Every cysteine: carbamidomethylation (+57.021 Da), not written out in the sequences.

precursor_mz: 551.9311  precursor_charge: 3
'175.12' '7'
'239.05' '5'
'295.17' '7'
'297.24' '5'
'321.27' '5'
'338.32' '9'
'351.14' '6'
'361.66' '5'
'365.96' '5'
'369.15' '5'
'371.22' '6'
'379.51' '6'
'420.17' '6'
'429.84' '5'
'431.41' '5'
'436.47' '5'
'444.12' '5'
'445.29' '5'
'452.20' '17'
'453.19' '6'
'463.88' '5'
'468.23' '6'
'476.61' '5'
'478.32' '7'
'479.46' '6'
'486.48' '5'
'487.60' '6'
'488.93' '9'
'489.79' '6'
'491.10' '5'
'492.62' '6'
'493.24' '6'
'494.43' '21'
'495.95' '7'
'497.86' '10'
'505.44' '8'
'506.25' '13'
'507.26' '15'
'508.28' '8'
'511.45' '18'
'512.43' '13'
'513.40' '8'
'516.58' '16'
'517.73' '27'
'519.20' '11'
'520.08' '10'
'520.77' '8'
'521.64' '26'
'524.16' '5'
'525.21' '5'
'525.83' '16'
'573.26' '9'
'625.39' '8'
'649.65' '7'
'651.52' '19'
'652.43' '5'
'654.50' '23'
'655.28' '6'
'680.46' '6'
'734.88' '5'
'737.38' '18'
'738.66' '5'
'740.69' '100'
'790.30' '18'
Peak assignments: 175.12 y2 +VG | 737.38 y7 | 573.26 b10(2+) | 654.50 b11(2+) +Y | 740.69 b13(2+) +N(+0.98)G | 790.30 b14(2+) +V
Candidate peptides:
1) KTDPDISCKVYN(+0.98)GVG, fairly high, 90%
PTMs: deamidation on N12; Formula: C70H112N18O26S; Explained intensity: 26%; Backbone bonds with an ion: 5 of 14; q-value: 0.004; Source protein: Chicken beta-microseminoprotein-like 3 (A0A8M0FGD4); Species: Gallus gallus; Observed mass: 1652.771 Da; Order not fixed by the main ion series: K1-C8, K9-V10, N12-G13

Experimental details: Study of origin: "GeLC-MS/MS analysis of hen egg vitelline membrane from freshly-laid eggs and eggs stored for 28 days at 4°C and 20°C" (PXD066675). The material is from Gallus gallus. Sample details: strain: Lohmann Tradition laying hens; material: egg vitelline membrane; time: 28 days storage; treatment: storage at 20 °C. The sample was digested using trypsin. Measured on LTQ Orbitrap Velos. Fragments were measured at unit resolution, so match them within 0.5 m/z.